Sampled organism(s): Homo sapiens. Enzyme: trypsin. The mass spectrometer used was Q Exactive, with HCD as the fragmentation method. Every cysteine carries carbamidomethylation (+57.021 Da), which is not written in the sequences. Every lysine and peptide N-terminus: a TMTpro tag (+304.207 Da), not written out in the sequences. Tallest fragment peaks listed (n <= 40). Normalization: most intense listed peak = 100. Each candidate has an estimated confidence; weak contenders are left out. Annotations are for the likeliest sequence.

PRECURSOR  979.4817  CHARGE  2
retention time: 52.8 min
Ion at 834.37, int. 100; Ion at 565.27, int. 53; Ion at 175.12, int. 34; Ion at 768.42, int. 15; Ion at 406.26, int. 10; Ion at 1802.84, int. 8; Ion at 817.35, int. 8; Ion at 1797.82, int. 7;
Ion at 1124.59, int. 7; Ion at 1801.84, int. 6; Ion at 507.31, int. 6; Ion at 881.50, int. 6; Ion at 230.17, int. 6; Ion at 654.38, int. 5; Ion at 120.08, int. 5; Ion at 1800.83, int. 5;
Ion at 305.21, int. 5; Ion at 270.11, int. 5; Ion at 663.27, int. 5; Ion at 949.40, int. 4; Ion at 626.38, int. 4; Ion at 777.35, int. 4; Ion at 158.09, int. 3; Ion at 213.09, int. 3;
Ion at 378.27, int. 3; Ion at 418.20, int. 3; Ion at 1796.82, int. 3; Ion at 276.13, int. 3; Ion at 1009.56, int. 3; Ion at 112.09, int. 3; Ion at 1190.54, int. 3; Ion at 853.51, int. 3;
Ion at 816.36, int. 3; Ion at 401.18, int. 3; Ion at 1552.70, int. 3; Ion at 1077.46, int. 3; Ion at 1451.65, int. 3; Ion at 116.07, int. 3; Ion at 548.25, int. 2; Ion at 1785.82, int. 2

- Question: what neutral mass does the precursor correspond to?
  It comes to 1956.949 Da, via (m/z − 1.00728) × 2.

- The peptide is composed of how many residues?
  14 residues in total.

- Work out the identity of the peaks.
  - 834.37: y7
- 565.27: y4
- 175.12: y1
- 768.42: b4
- 406.26: b1
- 817.35: y7-NH3
- 1124.59: b7
- 507.31: b2
- 881.50: b5
- 654.38: b3
- 120.08: imm. F
- 305.21: whole tag
- 270.11: int(DGP)
- 663.27: y5-NH3
- 949.40: y8
- 626.38: a3
- 777.35: y6
- 158.09: y1-NH3
- 213.09: int(PD)
- 378.27: a1
- 418.20: y3
- 276.13: int(FQ)
- 1009.56: b6
- 112.09: imm. R-NH3
- 1190.54: y10
- 853.51: a5
- 816.36: y7-H2O
- 401.18: y3-NH3
- 1552.70: y13
- 1077.46: y9
- 1451.65: y12
- 548.25: y4-NH3

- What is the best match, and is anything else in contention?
  TTFNIQDGPDFQDR [confident, 99%]

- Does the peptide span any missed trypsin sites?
  None present.

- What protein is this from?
  Thioredoxin, mitochondrial (TXN2, Q99757), residues 60 to 73.

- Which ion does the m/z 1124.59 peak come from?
  Identity of m/z 1124.59: b7 - the first 7 residues (TTFNIQD), charge 1+.